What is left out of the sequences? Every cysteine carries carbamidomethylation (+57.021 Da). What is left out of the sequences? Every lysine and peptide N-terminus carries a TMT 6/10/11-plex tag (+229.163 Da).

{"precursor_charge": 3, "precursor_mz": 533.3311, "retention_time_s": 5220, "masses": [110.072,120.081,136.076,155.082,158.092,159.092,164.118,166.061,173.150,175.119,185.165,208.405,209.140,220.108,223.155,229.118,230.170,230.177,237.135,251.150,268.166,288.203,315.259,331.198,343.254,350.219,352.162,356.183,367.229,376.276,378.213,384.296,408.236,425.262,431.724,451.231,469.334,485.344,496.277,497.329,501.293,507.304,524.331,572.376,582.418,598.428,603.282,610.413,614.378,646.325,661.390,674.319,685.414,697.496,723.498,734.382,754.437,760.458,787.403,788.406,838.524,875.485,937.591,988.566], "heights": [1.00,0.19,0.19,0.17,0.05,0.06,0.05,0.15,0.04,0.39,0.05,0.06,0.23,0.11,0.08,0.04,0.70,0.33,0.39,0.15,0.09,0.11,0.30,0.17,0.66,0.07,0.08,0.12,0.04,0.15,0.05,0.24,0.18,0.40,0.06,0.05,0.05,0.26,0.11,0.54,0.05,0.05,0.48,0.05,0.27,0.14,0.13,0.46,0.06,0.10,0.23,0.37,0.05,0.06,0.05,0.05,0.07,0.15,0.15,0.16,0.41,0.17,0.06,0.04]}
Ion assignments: y(1) (175.119), y(2) (288.203), y(3) (425.262), y(4) (524.331), y(5) (661.390), y(5) 2+ (331.198), y(6) (760.458), y(7) (875.485), y(8) (988.566), b(1) (343.254), b(3) (497.329), b(4) (610.413), b(5) (723.498), b(6) (838.524), b(7) (937.591), y(1)-NH3 (158.092), y(3)-NH3 (408.236), y(4)-NH3 (507.304), a(1) (315.259), a(3) (469.334), a(4) (582.418), internal PG (155.082), internal VH-CO (209.140), internal HL-CO (223.155), internal ID (229.118), internal VH (237.135), internal HL (251.150), internal PGL (268.166), internal VHL (350.219), internal DVH (352.162), internal DVHV (451.231), internal PGLID (496.277), immonium H (110.072), intact tag (230.170)
Sequence: LPGLIDVHVHLR (firm)
Intensity explained: 70% | Source protein: Multifunctional protein CAD (CAD, P27708) | Protein positions: 1464-1475 | Taxon: Homo sapiens | Order not shown by the fragments: P2-G3

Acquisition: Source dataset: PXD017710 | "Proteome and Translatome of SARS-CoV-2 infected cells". Sample from Homo sapiens. Conditions of this sample: run type: fraction series; material: cells; fraction: 7. Proteolysis was carried out with trypsin. Mass spectrometer Q Exactive HF, fragmentation HCD.